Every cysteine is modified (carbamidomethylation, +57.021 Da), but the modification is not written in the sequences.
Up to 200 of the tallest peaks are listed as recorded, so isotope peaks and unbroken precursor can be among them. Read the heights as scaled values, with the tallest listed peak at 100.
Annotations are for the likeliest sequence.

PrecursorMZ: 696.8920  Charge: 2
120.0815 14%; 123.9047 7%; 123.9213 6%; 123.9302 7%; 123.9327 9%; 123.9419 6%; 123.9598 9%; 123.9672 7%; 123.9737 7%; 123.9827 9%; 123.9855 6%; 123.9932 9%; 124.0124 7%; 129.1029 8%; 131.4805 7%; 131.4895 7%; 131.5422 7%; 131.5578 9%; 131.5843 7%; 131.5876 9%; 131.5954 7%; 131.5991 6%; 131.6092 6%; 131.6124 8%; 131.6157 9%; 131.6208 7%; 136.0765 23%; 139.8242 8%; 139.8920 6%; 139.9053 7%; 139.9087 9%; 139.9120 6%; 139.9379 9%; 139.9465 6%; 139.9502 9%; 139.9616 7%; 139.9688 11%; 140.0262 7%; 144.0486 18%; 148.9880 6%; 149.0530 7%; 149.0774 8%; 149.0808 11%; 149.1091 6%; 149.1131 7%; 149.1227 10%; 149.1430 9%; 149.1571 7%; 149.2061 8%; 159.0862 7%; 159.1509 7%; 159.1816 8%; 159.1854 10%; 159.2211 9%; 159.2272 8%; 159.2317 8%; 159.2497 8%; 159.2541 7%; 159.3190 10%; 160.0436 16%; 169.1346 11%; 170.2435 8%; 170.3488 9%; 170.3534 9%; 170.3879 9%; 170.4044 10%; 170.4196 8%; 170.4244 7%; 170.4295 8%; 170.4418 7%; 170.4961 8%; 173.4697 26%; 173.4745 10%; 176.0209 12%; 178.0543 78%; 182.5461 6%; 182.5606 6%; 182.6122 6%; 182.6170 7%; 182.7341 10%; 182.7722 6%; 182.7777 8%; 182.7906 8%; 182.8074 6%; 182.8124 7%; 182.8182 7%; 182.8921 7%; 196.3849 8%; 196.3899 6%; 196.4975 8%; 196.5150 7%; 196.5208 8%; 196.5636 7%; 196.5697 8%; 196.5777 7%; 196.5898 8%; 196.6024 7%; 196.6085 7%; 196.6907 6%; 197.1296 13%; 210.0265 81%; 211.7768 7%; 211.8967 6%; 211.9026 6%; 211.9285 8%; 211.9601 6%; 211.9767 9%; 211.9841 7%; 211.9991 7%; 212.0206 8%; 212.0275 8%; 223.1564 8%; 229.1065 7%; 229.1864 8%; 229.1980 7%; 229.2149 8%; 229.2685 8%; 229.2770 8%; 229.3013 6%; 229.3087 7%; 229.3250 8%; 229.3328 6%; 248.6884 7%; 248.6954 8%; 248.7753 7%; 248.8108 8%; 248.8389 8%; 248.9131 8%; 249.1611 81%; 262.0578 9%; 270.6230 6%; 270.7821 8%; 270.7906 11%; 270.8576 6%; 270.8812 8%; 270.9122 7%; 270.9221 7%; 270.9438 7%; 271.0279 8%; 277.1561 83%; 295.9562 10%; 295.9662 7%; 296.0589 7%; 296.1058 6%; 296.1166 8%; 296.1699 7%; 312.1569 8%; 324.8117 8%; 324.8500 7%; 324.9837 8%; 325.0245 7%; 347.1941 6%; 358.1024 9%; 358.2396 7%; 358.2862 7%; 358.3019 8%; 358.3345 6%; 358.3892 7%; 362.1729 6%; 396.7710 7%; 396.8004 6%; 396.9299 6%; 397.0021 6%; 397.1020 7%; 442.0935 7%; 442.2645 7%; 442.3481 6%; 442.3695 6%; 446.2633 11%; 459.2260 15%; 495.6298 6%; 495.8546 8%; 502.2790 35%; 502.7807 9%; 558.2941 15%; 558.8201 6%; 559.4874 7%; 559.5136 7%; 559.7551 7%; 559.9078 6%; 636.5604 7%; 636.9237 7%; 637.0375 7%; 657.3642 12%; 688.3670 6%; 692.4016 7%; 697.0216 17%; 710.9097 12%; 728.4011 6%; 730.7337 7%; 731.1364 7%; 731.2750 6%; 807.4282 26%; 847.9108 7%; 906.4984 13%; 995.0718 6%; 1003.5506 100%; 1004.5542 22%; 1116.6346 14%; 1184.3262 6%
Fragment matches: 347.1941 y3 +AEK, 446.2633 y4 +V, 692.4016 y6 +FV, 807.4282 y7 +D, 906.4984 y8 +V, 1003.5506 y9 +P, 502.2790 y9^2+, 1116.6346 y10 +L, 558.8201 y10^2+, 277.1561 b2 +LY, 129.1029 y1-H2O, 249.1611 a2, 312.1569 internal PVD, 362.1729 internal VDF, 459.2260 internal PVDF, 558.2941 internal PVDFV, 657.3642 internal PVDFVV, 120.0815 immonium F, 136.0765 immonium Y, 502.7807 y9^2+ 13C, 1004.5542 y9 13C
Candidates:
1) LYLPVDFVVAEK | 90%
Monoisotopic mass: 1391.7701 Da; Bond coverage: 7 of 11; From protein: Phosphoglycerate kinase (Pgk, Q1PZ80); Location: 262-273; Residues whose order the peaks leave open: L1-Y2, F7-V8, A10-K12

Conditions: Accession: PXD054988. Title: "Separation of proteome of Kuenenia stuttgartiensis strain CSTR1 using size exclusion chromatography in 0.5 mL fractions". Species of origin: Candidatus Kuenenia stuttgartensis. Cleaved with trypsin. Mass spectrometer Orbitrap Fusion, fragmentation HCD.